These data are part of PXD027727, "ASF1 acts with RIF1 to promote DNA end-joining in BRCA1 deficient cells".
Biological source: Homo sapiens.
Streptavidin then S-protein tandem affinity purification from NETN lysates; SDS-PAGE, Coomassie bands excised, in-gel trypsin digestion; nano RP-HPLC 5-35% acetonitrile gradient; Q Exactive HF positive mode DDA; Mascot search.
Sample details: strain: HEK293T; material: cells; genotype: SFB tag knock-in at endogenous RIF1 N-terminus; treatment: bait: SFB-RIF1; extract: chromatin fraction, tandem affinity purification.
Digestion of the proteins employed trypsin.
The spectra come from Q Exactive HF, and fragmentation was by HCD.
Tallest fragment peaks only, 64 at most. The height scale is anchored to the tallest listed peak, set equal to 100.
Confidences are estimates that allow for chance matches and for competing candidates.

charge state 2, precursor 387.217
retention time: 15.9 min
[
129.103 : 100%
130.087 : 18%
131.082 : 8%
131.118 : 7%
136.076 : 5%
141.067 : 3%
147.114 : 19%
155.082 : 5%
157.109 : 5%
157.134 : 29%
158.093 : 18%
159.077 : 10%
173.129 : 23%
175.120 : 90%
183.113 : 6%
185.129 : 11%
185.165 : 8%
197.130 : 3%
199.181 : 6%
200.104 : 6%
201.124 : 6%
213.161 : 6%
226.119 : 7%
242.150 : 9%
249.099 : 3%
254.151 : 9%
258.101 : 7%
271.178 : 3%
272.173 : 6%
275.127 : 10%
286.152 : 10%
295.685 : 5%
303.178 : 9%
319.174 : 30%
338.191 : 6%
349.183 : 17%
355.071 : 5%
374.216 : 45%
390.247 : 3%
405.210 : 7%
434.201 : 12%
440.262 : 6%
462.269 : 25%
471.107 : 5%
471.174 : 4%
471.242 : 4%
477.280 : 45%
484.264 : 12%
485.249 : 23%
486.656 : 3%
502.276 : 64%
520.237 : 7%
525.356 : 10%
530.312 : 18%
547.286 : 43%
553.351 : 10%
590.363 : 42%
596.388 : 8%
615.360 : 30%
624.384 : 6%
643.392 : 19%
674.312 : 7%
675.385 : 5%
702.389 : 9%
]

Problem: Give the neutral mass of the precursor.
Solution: Using (m/z − 1.00728) × 2, the mass is 772.419 Da.

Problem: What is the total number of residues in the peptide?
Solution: The peptide is 7 residues long.

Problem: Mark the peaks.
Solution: 175.120 [y1 +R]; 303.178 [y2 +Q]; 374.216 [y3 +A]; 502.276 [y4 +Q]; 615.360 [y5 +L]; 702.389 [y6 +S]; 159.077 [b2 +AS]; 157.109 [y1-H2O]; 158.093 [y1-NH3]; 286.152 [y2-NH3]; 484.264 [y4-H2O]; 485.249 [y4-NH3]; 141.067 [b2-H2O]; 254.151 [b3-H2O]; 131.082 [a2]

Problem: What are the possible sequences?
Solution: ASLQAQR
Chance of being right: 99%
Competing matches: none

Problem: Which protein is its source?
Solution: Uncharacterized protein C17orf113 (C17orf113, A0A1B0GUU1), residues 437 to 443; the same sequence is also encoded elsewhere (other genes: 1).

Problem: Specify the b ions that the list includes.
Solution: b2.

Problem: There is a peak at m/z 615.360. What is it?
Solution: m/z 615.360 corresponds to y5, i.e. the last 5 residues (LQAQR), charge 1+.